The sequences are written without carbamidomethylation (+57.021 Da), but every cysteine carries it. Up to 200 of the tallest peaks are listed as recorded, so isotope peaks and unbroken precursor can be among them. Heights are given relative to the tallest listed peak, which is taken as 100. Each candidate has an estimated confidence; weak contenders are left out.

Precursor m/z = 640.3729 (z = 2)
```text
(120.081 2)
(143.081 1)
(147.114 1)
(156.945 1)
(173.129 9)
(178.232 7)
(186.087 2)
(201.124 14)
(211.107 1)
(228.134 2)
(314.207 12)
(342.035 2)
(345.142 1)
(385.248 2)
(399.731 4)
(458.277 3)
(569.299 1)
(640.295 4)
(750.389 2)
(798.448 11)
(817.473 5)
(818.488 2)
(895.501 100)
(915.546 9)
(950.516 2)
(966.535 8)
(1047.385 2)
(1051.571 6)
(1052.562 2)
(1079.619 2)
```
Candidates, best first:
1) SLLAPPSLSAAPR (prob. 90%)
PTMs: none
Formula: C57H98N16O17
Theoretical neutral mass: 1278.7296 Da
Matched intensity: 74%
Backbone bonds with an ion: 4 of 12
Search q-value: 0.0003
From protein: SNF-related serine/threonine-protein kinase (LOC113501405, A0A7E5WDS9)
Location: 380-392
Order not fixed by the main ion series: S1-L2, P6-R13
Interpreted peaks: 143.08 int AA; 173.13 a2; 201.12 b2; 314.21 b3; 385.25 b4; 399.73 y8²⁺; 798.45 y8; 895.50 y9; 966.54 y10; 1079.62 y11

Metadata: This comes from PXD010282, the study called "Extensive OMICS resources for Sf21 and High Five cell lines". The study covers Spodoptera frugiperda and Trichoplusia ni. Sample conditions: strain: High Five; material: cells; extract: tryptic peptides, high pH reversed-phase prefractionated; method: MaxQuant Andromeda peak list, HCD FTMS. Proteins were proteolysed with trypsin. Fragment peaks have been charge-reduced to 1+ wherever their charge could be determined.